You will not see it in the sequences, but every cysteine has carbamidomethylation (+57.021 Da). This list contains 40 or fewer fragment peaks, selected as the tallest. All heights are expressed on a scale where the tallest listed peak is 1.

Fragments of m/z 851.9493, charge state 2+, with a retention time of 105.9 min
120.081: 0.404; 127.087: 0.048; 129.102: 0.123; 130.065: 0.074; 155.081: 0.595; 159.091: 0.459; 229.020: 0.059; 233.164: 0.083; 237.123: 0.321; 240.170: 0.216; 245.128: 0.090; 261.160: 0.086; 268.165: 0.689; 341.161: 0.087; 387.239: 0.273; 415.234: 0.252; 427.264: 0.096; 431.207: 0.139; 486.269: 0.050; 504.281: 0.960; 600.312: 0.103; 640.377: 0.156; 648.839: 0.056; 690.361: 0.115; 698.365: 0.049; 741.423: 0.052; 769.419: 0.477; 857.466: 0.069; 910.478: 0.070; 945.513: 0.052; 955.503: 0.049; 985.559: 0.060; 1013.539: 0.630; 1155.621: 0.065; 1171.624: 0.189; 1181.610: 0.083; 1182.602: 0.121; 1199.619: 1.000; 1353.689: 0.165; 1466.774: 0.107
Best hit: KAAGVNVEPFWPGLFA - 99%
Modified residues: none | Elemental formula: C83H119N19O20 | Explained intensity: 87% | Bonds covered: 8 of 15 | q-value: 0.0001 | Protein: Large ribosomal subunit protein P1 (RPLP1, P05386) | Observed mass: 1701.884 Da | Order not shown by the fragments: K1-V5, N6-V7, P9-F10, F15-A16
Matched peaks:
| m/z | ion |
|---|---|
| 237.12 | y2 +FA |
| 504.28 | y5 +PGL |
| 690.36 | y6 +W |
| 427.26 | b5 |
| 640.38 | b7 +NV |
| 769.42 | b8 +E |
| 1013.54 | b10 +PF |
| 1199.62 | b11 +W |
| 600.31 | b11++ |
| 648.84 | b12++ +P |
| 1353.69 | b13 +G |
| 1466.77 | b14 +L |
| 1181.61 | b11-H2O |
| 1182.60 | b11-NH3 |
| 741.42 | a8 |
| 1171.62 | a11 |
| 127.09 | int PG-CO |
| 155.08 | int PG |
| 233.16 | int LF-CO |
| 245.13 | int PF |
| 261.16 | int LF |
| 268.17 | int PGL |
| 341.16 | int WPG |
| 415.23 | int PGLF |
| 431.21 | int PFW |
| 698.37 | int PFWPGL |
| 120.08 | imm F |
| 159.09 | imm W |

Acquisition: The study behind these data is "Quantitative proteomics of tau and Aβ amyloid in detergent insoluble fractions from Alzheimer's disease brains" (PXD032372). The sample analysed here came from Homo sapiens. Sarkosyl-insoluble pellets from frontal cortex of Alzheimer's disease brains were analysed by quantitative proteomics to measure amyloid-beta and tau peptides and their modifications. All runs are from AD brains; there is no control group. The enzyme used for digestion was Lys-N. Fragmentation: HCD; instrument: Orbitrap Eclipse.